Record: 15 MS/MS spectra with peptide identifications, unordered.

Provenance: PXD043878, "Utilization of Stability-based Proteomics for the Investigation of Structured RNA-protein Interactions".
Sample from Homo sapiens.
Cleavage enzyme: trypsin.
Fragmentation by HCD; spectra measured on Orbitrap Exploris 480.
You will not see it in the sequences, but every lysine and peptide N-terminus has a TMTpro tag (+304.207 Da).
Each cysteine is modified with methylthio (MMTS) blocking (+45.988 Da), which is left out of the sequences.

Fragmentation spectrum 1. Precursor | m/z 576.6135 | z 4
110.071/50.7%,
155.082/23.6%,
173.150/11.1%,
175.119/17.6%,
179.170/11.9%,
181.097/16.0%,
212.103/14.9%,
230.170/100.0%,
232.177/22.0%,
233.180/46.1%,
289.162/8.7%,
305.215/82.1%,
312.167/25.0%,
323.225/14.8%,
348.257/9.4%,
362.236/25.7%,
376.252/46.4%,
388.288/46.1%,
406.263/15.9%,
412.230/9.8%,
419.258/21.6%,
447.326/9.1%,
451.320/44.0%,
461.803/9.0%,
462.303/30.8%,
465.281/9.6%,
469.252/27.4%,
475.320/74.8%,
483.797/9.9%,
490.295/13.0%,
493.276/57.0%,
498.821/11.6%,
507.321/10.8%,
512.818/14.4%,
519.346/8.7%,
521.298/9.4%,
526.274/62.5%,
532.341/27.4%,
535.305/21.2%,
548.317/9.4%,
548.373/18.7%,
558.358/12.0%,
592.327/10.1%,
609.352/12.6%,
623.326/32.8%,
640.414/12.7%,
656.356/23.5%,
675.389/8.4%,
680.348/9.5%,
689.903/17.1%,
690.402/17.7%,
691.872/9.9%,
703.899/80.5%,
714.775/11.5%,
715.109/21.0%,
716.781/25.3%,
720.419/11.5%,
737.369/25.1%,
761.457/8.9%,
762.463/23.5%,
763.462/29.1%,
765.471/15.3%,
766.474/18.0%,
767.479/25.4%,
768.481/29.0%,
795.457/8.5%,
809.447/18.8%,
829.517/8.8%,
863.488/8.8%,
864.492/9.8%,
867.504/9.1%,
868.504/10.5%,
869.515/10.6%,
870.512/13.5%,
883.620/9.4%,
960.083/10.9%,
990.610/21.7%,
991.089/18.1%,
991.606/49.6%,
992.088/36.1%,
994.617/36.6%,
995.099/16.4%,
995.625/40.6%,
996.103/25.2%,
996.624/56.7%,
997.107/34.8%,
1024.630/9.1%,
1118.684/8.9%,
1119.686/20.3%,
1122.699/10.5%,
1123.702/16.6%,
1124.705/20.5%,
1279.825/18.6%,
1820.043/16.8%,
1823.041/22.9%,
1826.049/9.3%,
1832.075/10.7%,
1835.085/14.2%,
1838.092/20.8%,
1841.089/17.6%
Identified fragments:
305.22  intact tag
406.26  b1+
451.32  y1+
512.82  b4++
535.31  b2+
592.33  b3+
640.41  y6++
883.62  y2+
1024.63  b4+
1279.83  y6+
Top hit: TEGKPAEVKK
Assignment confidence: probable
Modifications: only the fixed ones
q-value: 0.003

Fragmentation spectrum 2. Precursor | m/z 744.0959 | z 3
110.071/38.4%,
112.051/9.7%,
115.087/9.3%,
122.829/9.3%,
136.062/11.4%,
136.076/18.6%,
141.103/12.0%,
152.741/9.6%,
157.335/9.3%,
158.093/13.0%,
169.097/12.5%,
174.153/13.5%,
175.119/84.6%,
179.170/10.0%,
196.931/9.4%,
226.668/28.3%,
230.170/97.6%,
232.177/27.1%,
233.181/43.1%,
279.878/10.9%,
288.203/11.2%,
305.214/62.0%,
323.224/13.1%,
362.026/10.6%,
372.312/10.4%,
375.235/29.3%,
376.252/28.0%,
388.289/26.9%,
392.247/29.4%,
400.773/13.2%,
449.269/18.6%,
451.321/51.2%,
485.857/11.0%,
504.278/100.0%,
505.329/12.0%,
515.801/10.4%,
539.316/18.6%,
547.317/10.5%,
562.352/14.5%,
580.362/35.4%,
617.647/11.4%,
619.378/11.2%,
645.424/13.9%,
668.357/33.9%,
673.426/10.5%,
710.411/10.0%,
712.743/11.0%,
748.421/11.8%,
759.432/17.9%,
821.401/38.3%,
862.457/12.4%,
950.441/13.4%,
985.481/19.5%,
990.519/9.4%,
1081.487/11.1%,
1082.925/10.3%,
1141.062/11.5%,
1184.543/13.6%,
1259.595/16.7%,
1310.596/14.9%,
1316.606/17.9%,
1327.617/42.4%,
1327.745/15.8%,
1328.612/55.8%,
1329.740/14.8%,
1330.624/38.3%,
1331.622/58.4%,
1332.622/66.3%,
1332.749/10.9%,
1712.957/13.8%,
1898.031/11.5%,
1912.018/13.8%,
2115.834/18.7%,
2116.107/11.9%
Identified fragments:
305.21  intact tag
449.27  b2+
451.32  y1+
562.35  b3+
580.36  y2+
619.38  b4+
748.42  b5+
862.46  b6+
990.52  b7+
Top hit: GSIGENQIKDEK
Assignment confidence: probable
Modifications: only the fixed ones
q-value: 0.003

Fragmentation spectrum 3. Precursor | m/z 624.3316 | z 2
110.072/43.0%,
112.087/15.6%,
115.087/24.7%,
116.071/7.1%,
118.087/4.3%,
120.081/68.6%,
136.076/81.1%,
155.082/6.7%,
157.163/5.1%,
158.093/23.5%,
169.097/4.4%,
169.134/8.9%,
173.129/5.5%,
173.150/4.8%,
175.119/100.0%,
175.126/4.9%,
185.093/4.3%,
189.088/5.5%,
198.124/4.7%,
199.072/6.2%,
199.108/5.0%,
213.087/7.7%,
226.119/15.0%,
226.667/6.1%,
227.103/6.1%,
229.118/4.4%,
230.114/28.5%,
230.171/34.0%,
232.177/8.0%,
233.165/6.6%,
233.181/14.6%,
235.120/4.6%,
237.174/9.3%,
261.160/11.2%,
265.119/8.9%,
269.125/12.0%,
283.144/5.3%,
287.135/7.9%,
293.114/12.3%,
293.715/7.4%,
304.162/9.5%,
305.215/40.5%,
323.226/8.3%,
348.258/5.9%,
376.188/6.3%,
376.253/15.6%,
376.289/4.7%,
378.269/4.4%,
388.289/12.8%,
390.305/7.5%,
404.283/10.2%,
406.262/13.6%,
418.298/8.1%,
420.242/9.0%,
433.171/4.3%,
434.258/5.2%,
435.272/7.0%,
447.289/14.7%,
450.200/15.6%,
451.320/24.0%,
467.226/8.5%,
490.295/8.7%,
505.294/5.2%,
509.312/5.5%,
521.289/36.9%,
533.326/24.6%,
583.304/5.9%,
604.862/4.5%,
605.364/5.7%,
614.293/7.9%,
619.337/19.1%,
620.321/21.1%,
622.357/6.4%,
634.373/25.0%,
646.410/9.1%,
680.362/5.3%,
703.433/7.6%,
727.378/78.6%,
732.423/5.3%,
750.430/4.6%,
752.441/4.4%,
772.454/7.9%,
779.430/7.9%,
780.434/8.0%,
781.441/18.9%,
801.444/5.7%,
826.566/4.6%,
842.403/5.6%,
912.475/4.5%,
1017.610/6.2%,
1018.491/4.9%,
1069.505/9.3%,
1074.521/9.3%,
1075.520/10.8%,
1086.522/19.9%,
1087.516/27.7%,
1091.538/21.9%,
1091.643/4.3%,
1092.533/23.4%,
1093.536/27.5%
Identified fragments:
112.09  R-NH3 immonium
120.08  F immonium
136.08  Y immonium
158.09  y1-NH3+
175.12  y1+
287.14  y2-NH3+
304.16  y2+
305.22  intact tag
376.19  internal-DLF
378.27  a1+
406.26  b1+
450.20  y3-NH3+
467.23  y3+
521.29  b2+
614.29  y4+
634.37  b3+
727.38  y5+
781.44  b4+
842.40  y6+
Top hit: TDLFYER
Assignment confidence: secure
Modifications: only the fixed ones
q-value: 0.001

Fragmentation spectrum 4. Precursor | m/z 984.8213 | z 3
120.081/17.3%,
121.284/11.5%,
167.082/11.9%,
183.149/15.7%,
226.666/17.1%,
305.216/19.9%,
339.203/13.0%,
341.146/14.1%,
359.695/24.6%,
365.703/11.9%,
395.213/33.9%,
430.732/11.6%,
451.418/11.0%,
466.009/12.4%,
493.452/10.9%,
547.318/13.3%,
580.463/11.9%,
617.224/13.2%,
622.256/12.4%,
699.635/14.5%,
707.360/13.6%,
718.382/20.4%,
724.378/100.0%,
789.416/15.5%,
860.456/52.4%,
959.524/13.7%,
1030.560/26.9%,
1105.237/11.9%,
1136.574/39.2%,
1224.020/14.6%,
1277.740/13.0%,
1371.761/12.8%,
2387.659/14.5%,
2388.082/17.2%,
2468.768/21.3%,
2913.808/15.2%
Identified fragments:
120.08  F immonium
305.22  intact tag
339.20  internal-PLQ
718.38  b4+
724.38  y6+
789.42  b5+
860.46  b6+
959.52  b7+
1030.56  b8+
1136.57  y10+
Top hit: ANNNAAVAPTTCPLQPVTDPFAFSR
Assignment confidence: probable
Modifications: only the fixed ones
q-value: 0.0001

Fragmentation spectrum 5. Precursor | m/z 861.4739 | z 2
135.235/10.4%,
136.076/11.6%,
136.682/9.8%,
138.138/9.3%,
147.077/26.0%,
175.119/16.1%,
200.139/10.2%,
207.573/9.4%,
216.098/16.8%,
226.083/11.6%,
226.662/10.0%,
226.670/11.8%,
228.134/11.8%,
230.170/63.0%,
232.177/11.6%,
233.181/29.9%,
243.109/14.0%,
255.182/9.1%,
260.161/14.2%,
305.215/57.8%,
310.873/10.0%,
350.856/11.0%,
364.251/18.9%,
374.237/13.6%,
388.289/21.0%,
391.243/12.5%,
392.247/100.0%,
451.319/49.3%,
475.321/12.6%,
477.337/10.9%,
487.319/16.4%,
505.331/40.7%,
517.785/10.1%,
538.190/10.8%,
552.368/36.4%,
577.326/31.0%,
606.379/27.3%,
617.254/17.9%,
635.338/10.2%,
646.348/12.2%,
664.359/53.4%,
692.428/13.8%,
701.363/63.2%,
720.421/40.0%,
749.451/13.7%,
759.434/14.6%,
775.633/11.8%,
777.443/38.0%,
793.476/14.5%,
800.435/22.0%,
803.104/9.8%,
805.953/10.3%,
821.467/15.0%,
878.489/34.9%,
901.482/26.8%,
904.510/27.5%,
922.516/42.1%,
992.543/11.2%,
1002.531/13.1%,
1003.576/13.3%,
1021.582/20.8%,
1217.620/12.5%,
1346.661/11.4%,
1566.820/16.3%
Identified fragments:
216.10  internal-TN
305.22  intact tag
364.25  a1+
392.25  b1+
451.32  y1+
477.34  a2+
487.32  b2-H2O+
505.33  b2+
552.37  y2+
606.38  b3+
692.43  a4+
701.36  y3+
720.42  b4+
793.48  a5+
800.44  y4+
821.47  b5+
901.48  y5+
904.51  b6-H2O+
922.52  b6+
1002.53  y6+
1003.58  b7-H2O+
1021.58  b7+
1217.62  y8+
Top hit: SITNTTVCTK
Assignment confidence: secure
Modifications: only the fixed ones
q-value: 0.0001

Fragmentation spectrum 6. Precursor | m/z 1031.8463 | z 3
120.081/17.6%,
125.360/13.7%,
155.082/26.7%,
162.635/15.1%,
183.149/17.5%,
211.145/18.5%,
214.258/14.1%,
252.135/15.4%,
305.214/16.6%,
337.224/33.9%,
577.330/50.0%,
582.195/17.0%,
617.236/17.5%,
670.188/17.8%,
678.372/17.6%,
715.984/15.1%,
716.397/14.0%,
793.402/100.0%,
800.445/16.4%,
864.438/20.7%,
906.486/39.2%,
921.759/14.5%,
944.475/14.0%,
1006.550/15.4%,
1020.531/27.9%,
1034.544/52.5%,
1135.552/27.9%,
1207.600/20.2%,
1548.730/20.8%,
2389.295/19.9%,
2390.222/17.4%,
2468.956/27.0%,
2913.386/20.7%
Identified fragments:
120.08  F immonium
155.08  internal-PG
183.15  internal-PL-CO
211.15  internal-PL
252.14  internal-PGP
305.21  intact tag
577.33  y5+
678.37  b4+
793.40  b5+
864.44  y8+
906.49  b6+
1006.55  a7+
1020.53  y10+
1034.54  b7+
1135.55  y11+
1548.73  y15+
Top hit: SGTQDIQPGPLFNNNADGVATDITSTR
Assignment confidence: probable
Modifications: only the fixed ones
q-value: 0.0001

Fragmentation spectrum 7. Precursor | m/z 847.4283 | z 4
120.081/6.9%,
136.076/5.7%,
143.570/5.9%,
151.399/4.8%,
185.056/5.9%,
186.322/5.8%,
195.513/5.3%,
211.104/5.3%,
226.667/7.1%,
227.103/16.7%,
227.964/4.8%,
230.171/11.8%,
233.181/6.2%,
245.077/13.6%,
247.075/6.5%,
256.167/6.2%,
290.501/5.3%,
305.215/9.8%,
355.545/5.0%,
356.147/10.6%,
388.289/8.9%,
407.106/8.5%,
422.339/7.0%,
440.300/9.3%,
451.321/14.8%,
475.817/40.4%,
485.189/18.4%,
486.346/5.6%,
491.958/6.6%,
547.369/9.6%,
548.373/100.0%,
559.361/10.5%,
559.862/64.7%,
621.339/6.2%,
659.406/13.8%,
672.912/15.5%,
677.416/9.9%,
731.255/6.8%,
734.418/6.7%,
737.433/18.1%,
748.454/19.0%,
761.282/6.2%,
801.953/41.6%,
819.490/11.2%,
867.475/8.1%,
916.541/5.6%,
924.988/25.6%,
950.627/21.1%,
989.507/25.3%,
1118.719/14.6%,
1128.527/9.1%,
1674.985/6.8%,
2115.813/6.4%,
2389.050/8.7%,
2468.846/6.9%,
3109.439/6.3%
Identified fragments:
227.10  internal-PE
245.08  internal-DE
247.08  internal-MD
256.17  internal-ALA
305.22  intact tag
356.15  internal-PEE
407.11  internal-CEQ
440.30  b3++
451.32  y1+
475.82  b4++
485.19  internal-PEEE
548.37  y2+
559.86  b6++
659.41  y3-H2O+
672.91  b8++
677.42  y3+
731.26  internal-PEEEMD
737.43  b9++
748.45  y4+
801.95  b10++
819.49  y5+
867.48  b11++
924.99  b12++
950.63  b4+
989.51  b13++
1118.72  b6+
1128.53  b15++
Top hit: KAAAPAPEEEMDECEQALAAEPK
Assignment confidence: secure
Modifications: only the fixed ones
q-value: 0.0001

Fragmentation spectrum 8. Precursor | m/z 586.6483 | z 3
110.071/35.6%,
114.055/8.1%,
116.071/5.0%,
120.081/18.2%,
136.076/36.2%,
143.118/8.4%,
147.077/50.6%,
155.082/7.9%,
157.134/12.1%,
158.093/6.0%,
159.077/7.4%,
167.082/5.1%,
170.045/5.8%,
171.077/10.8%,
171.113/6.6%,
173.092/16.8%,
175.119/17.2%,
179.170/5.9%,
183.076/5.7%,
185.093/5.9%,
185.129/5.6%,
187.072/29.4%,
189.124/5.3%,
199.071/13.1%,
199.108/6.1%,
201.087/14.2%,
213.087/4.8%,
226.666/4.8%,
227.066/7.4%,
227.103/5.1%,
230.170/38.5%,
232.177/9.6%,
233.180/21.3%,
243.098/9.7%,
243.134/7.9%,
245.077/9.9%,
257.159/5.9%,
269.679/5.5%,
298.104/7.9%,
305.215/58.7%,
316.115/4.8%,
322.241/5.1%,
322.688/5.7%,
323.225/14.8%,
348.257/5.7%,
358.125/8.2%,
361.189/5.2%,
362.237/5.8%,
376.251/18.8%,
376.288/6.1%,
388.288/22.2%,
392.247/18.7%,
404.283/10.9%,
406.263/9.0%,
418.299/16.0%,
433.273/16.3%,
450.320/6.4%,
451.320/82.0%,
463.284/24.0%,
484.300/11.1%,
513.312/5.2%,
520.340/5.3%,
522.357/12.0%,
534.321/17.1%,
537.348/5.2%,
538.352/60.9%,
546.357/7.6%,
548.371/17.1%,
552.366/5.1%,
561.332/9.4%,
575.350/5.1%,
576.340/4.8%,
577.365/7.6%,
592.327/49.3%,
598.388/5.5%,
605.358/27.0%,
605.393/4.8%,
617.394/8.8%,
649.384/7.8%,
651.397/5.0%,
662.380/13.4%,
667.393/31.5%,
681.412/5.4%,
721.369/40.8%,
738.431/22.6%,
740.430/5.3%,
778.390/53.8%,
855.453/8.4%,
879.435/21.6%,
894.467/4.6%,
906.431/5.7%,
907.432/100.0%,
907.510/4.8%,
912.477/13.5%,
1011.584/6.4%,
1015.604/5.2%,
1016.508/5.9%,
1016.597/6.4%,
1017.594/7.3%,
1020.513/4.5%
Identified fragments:
269.68  y2++
298.10  internal-EEG-H2O
305.22  intact tag
316.12  internal-EEG
392.25  b1+
451.32  y1+
463.28  b2+
520.34  y2-H2O+
538.35  y2+
592.33  b3+
649.38  y3-H2O+
667.39  y3+
721.37  b4+
738.43  y4+
778.39  b5+
879.44  a6+
907.43  b6+
1020.51  b7+
Top hit: SAEEGELAESK
Assignment confidence: secure
Modifications: only the fixed ones
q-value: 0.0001

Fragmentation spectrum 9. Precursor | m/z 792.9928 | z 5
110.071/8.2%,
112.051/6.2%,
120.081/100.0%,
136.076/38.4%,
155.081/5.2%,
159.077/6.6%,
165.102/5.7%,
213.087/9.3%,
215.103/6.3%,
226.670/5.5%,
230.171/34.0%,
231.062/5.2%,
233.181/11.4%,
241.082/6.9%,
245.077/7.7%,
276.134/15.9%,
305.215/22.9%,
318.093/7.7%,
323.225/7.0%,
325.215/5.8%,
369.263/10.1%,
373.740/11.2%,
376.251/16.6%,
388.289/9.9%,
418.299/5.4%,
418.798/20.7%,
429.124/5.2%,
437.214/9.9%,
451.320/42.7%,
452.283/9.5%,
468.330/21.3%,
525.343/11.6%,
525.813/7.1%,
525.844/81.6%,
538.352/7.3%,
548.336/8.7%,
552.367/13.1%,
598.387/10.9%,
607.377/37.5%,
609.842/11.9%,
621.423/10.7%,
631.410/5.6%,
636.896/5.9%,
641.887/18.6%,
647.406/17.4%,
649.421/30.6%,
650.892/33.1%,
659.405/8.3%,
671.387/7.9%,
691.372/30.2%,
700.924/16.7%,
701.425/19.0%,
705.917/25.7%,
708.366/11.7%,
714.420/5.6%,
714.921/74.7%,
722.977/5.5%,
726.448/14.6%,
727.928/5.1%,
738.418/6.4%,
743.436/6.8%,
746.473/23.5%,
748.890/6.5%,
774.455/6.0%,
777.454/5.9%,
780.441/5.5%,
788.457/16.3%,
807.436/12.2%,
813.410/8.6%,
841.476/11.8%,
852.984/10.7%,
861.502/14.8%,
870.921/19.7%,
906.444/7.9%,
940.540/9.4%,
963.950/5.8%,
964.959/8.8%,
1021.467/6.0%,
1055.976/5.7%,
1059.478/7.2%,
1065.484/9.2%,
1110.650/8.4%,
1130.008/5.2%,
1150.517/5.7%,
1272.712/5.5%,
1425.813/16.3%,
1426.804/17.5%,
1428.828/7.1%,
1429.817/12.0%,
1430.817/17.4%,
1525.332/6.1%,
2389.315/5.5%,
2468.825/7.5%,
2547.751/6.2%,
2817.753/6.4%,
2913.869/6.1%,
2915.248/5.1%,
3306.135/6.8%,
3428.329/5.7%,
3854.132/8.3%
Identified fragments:
120.08  F immonium
136.08  Y immonium
155.08  internal-GP
215.10  internal-VD
231.06  internal-DD
245.08  internal-DE
276.13  internal-QF
305.22  intact tag
318.09  internal-SDD
325.22  y3++
369.26  b1++
373.74  y4++
418.80  b2++
451.32  y1+
468.33  b3++
525.84  b4++
552.37  y2+
607.38  b5++
609.84  y9++
631.41  y3-H2O+
641.89  b6-H2O++
649.42  y3+
650.89  b6++
691.37  y10++
705.92  b7-H2O++
714.92  b7++
746.47  y4+
748.89  y11++
788.46  b8++
813.41  y12++
870.92  y13++
906.44  y14++
963.95  y15++
1021.47  y16++
1055.98  y17-H2O++
1428.83  b7+
Top hit: KVVDYSQFQESDDADEDYGRDSGPPTK
Assignment confidence: secure
Modifications: only the fixed ones
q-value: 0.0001

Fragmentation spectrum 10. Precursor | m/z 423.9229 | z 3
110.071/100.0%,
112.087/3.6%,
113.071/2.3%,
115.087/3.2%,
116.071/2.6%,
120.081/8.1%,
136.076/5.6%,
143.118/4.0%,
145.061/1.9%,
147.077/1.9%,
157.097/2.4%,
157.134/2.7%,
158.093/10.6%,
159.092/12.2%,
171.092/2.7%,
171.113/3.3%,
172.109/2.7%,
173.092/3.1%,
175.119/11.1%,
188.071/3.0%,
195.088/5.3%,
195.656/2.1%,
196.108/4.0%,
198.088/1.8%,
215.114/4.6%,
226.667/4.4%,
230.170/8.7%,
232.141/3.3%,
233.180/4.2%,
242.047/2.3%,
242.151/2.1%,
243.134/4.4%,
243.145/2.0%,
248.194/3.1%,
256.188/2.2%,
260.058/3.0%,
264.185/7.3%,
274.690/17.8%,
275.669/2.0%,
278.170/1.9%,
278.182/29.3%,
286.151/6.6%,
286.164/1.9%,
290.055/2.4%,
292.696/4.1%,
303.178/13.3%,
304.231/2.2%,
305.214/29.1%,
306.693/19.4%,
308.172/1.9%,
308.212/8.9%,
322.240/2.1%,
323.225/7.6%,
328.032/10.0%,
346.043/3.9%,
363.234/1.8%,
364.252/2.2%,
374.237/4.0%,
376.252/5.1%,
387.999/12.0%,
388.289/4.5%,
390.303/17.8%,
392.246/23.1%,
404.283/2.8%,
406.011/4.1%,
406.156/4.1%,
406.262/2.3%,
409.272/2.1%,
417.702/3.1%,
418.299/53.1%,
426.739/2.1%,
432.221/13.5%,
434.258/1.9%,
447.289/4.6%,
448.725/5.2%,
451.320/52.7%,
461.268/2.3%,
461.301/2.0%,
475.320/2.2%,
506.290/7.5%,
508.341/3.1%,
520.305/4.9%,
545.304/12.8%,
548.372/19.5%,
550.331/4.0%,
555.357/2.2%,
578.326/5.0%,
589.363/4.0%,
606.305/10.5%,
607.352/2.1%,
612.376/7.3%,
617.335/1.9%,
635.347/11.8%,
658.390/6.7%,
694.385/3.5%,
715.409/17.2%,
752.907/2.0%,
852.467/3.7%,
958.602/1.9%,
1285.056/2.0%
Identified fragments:
110.07  H immonium
112.09  R-NH3 immonium
143.12  internal-GL-CO
158.09  y1-NH3+
171.11  internal-GL
175.12  y1+
195.09  internal-HG
215.11  y2-NH3+
232.14  y2+
243.13  internal-LE
278.18  b2++
286.15  y3-NH3+
303.18  y3+
305.21  intact tag
306.69  b3++
308.17  internal-HGL
363.23  b4++
390.30  a1+
418.30  b1+
426.74  y8++
432.22  y4+
545.30  y5+
555.36  b2+
612.38  b3+
658.39  y6+
715.41  y7+
852.47  y8+
Top hit: IHGLLEAGR
Assignment confidence: secure
Modifications: only the fixed ones
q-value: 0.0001

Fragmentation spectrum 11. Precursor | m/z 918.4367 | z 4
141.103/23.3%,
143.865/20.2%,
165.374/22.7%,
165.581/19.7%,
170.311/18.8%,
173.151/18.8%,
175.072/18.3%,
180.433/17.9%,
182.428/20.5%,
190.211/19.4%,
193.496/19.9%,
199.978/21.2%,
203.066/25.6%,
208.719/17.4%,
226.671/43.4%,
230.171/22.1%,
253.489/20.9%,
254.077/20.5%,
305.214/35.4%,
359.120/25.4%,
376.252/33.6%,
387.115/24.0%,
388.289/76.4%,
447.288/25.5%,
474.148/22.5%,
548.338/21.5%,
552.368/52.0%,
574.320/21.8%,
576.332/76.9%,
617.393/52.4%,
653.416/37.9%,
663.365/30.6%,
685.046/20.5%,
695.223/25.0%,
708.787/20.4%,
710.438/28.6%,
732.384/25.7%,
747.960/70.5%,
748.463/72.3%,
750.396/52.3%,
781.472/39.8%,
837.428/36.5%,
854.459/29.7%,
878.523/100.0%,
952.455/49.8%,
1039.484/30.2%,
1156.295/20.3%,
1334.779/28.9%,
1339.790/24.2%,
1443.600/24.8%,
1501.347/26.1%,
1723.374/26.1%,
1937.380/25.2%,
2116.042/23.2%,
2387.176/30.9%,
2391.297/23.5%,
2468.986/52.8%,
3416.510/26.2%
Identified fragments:
305.21  intact tag
376.25  b1+
447.29  b2+
548.34  a3+
552.37  y2+
576.33  b3+
617.39  internal-PSK
653.42  y3+
663.37  b4+
710.44  y4+
732.38  b5-H2O+
747.96  y9++
748.46  y9++ M+1
750.40  b5+
781.47  y5+
837.43  b6+
878.52  y6+
952.46  b7+
1039.48  b8+
1443.60  b12+
Top hit: AAESSSDSSDSDSSEDDEAPSKPAGTTK
Assignment confidence: secure
Modifications: only the fixed ones
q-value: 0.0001

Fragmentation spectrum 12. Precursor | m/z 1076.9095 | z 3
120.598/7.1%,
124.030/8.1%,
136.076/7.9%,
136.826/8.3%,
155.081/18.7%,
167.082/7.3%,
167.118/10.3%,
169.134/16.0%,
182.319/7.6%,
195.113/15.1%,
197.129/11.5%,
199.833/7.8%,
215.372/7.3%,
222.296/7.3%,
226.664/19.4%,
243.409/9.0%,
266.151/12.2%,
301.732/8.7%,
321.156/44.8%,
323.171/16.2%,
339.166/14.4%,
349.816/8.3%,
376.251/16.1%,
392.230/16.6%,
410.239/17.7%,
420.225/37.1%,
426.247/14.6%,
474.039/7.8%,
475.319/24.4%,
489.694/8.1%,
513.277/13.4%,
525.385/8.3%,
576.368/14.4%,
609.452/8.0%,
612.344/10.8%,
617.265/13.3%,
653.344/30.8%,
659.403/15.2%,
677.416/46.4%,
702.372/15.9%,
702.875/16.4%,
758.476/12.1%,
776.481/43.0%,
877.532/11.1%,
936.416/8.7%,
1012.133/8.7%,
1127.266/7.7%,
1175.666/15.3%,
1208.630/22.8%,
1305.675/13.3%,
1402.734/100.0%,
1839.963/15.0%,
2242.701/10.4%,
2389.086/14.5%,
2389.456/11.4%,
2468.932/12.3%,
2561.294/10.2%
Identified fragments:
155.08  internal-PG
167.12  internal-PP-CO
169.13  internal-PV-CO
195.11  internal-PP
197.13  internal-PV
339.17  internal-PGPS
376.25  b1+
426.25  y4+
475.32  b2+
513.28  y5+
576.37  b3+
612.34  y6+
653.34  y12++
659.40  b4-H2O+
677.42  b4+
758.48  b5-H2O+
776.48  b5+
877.53  b6+
1175.67  b9-H2O+
1208.63  y11+
1305.68  y12+
1402.73  y13+
1839.96  y18+
Top hit: AVTTVTQSTPVPGPSVPPPEELQVSPGPR
Assignment confidence: probable
Modifications: only the fixed ones
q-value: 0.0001

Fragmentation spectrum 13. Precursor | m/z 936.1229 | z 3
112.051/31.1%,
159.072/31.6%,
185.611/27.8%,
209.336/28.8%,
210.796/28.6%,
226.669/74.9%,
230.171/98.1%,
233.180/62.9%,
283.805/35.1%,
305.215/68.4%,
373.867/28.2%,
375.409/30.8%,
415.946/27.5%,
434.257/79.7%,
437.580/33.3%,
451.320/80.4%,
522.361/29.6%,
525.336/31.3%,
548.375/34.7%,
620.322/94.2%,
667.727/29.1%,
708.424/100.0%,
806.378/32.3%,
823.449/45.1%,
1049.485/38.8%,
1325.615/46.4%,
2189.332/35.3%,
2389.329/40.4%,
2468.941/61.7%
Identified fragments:
305.22  intact tag
434.26  b1+
451.32  y1+
522.36  y2+
620.32  b3+
708.42  y4+
806.38  b5+
823.45  y5+
Top hit: EADGEQDEEEKDDGEAK
Assignment confidence: secure
Modifications: only the fixed ones
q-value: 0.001

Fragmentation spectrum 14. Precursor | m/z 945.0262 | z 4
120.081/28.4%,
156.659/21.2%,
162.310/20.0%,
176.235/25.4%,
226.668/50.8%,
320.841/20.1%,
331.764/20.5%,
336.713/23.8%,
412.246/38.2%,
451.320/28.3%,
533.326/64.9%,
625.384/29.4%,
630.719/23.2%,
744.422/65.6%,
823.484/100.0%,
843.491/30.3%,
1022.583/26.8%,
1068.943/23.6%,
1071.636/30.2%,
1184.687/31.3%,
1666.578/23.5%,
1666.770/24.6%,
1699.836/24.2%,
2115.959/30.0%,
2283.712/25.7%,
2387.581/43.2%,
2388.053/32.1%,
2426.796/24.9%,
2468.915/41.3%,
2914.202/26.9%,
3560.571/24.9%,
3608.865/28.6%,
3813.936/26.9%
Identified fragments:
412.25  y5++
451.32  y1+
533.33  b2+
625.38  y3+
744.42  b4+
823.48  y5+
843.49  b5+
1022.58  y7+
1184.69  b8+
Top hit: IDPNVLLDPADEKLLEEEIQAPTSSK
Assignment confidence: probable
Modifications: only the fixed ones
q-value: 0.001

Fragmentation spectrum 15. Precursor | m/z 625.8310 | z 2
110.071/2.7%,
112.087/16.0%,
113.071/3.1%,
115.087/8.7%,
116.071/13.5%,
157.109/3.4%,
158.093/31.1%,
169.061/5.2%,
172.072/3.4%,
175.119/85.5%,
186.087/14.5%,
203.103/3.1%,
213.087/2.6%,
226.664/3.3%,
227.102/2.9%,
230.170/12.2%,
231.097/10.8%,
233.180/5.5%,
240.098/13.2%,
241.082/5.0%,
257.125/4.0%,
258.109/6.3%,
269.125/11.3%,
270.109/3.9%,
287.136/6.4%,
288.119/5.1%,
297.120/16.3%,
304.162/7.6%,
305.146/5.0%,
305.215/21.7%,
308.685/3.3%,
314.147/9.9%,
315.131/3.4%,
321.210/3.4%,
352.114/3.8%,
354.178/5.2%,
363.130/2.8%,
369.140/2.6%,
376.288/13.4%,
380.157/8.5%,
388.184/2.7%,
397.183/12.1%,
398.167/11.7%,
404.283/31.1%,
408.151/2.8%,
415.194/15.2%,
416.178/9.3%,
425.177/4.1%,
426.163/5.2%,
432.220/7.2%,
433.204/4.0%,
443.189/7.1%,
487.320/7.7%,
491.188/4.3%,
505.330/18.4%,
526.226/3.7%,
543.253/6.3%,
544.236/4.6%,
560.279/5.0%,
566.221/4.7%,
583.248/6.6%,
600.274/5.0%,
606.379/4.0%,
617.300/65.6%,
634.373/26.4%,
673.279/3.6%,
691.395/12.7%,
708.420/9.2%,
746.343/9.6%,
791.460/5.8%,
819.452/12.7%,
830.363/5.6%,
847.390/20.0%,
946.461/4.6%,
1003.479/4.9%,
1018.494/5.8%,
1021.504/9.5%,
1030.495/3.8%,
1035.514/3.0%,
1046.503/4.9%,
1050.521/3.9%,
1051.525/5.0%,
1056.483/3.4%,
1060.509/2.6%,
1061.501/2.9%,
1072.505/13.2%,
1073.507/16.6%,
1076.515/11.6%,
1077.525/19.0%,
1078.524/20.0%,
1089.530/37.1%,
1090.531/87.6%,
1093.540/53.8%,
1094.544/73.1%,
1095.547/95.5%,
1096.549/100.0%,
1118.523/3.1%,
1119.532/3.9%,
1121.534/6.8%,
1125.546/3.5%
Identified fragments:
112.09  R-NH3 immonium
157.11  y1-H2O+
158.09  y1-NH3+
175.12  y1+
270.11  internal-TEG-H2O
287.14  y2-NH3+
288.12  internal-TEG
297.12  internal-EGQ-H2O
304.16  y2+
305.22  intact tag
314.15  internal-GQQ
315.13  internal-EGQ
376.29  a1+
404.28  b1+
415.19  y3-NH3+
416.18  internal-TEGQ
432.22  y3+
443.19  internal-EGQQ
487.32  b2-H2O+
505.33  b2+
543.25  y4-NH3+
560.28  y4+
600.27  y5-NH3+
606.38  a3+
617.30  y5+
634.37  b3+
691.40  b4+
746.34  y6+
791.46  a5+
819.45  b5+
830.36  y7-NH3+
847.39  y7+
Top hit: VTEGQQER
Assignment confidence: secure
Modifications: only the fixed ones
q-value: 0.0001